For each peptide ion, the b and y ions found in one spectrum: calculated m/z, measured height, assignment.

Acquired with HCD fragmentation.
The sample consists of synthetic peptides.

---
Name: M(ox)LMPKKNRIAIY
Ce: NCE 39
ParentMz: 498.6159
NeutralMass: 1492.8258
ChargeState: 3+
mz_array: [182.08,261.13,295.17,392.17,503.31,551.84,600.34,749.43,877.53,1005.62,1102.67]
intensity_array: [100,25,9,14,7,22,8,19,31,12,14]
assignment: ["y1+","b2+","y2+","b3+","y8++","y9++","b10++","y6+","y7+","y8+","y9+"]

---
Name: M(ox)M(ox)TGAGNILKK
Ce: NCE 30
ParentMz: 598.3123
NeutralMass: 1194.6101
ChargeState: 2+
mz_array: [147.11,275.21,295.08,388.29,396.13,451.28,453.15,501.38,524.18,524.79,581.21,615.42,672.44,695.25,743.48,800.50,808.33,901.55,921.42,1048.58]
intensity_array: [28,33,60,20,9,7,5,5,7,12,1,2,28,10,13,61,14,100,13,8]
assignment: ["y1+","y2+","b2+","y3+","b3+","y9++","b4+","y4+","b5+","y10++","b6+","y5+","y6+","b7+","y7+","y8+","b8+","y9+","b9+","y10+"]

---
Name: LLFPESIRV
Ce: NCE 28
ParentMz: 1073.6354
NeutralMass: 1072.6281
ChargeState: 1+
mz_array: [374.24,387.27,474.30,687.37,700.40,800.46,956.56]
intensity_array: [14,16,100,12,44,17,78]
assignment: ["b3+","y3+","y4+","b6+","y6+","b7+","b8+"]

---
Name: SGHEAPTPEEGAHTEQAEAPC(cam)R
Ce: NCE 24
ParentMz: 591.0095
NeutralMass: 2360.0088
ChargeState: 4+
mz_array: [175.12,216.60,252.12,282.12,290.13,340.65,352.16,389.18,411.16,416.19,432.20,453.70,482.20,503.24,518.22,553.57,561.25,577.25,579.25,582.25,620.27,627.28,632.28,635.29,663.80,680.30,703.32,728.32,765.83,792.84,829.86,831.38,841.37,865.37,906.40,929.90,965.41]
intensity_array: [2,11,5,1,7,19,3,2,4,1,36,5,15,25,9,8,100,9,3,23,4,2,17,4,18,42,7,18,9,11,16,2,38,16,3,10,2]
assignment: ["y1+","y3++","y4++","b3+","b6++","b7++","y6++","b8++","b4+","y7++","y3+","b9++","b5+","y4+","b10++","b16+++","y15+++","b17+++","b6+","b12++","b18+++","y17+++","y5+","y11++","y12++","b7+","y6+","y13++","b15++","y14++","b16++","y7+","y15++","b17++","b9+","b18++","b19++"]

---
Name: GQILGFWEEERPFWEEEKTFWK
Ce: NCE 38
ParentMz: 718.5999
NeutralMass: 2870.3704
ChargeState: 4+
mz_array: [147.11,186.09,299.17,323.17,333.19,412.26,480.26,581.31,709.40,752.68,764.36,838.45,841.92,858.41,906.44,967.49,970.96,1035.48,1096.53,1128.52,1230.57,1282.61,1526.73]
intensity_array: [10,100,23,1,20,1,9,11,5,2,1,4,2,1,6,5,8,14,3,11,7,2,1]
assignment: ["y1+","b2+","b3+","y7+++","y2+","b4+","y3+","y4+","y5+","y16+++","b18+++","y6+","y12++","y19+++","y13++","y7+","y14++","y15++","y8+","y16++","y18++","y9+","y11+"]

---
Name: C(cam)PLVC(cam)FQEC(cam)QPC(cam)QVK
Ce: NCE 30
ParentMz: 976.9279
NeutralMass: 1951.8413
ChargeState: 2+
mz_array: [147.11,246.18,258.09,371.17,374.24,470.24,534.27,630.27,631.32,759.38,777.34,896.91,905.40,919.41,1034.44,1048.46,1176.51,1194.47,1322.53,1323.58,1483.61,1582.68,1695.77]
intensity_array: [6,6,17,100,4,41,2,9,52,2,5,7,5,12,4,12,15,2,6,22,39,11,2]
assignment: ["y1+","y2+","b2+","b3+","y3+","b4+","y4+","b5+","y5+","y6+","b6+","y14++","b7+","y7+","b8+","y8+","y9+","b9+","b10+","y10+","y11+","y12+","y13+"]